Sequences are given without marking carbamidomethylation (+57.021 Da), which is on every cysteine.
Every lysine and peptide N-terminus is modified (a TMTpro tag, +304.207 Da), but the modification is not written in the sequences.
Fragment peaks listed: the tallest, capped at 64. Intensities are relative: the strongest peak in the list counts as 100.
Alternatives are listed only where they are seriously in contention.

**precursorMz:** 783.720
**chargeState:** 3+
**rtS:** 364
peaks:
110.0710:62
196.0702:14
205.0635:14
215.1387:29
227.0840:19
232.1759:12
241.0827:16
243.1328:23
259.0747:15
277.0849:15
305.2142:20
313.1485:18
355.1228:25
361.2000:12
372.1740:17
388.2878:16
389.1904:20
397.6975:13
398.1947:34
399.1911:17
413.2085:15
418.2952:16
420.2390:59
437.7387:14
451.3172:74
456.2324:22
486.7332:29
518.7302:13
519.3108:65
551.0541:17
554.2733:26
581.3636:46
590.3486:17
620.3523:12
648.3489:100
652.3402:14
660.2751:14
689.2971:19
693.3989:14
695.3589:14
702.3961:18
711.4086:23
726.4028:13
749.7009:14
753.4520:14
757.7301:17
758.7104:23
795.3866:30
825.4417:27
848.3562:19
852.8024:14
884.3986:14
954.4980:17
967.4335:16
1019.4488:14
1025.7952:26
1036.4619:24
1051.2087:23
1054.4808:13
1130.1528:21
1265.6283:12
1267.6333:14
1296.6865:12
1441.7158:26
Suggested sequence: DVEM[Oxidation]GN[Deamidated]SVIEENEMK
Estimated confidence: confident, 98%
Not ruled out: n/a
Modifications: oxidation on M4 and deamidation on N6
Calculated monoisotopic mass: 2348.1373 Da
Backbone bonds with an ion: 10 of 14
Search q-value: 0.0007
Source protein: Excitatory amino acid transporter 1 (SLC1A3, P43003)
Position in protein: 506-520
Order not shown by the fragments: G5-N6, V8-E10, E13-M14
Peak annotations: [(305.2142, "intact tag"), (372.1740, "internal IEE"), (420.2390, "b1"), (451.3172, "y1"), (519.3108, "b2"), (620.3523, "a3"), (648.3489, "b3"), (693.3989, "y3-H2O"), (711.4086, "y3"), (795.3866, "b4"), (825.4417, "y4"), (954.4980, "y5"), (967.4335, "b6"), (1036.4619, "b7-H2O"), (1054.4808, "b7")]

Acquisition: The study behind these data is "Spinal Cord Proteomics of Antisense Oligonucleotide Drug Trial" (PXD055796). Species sampled: Homo sapiens. Sample conditions: run type: fraction series; material: spinal cord tissue; extract: high-pH reversed-phase peptide fraction; fraction: 24. Protein cleavage by trypsin. Spectra from Orbitrap Astral, fragmentation method HCD.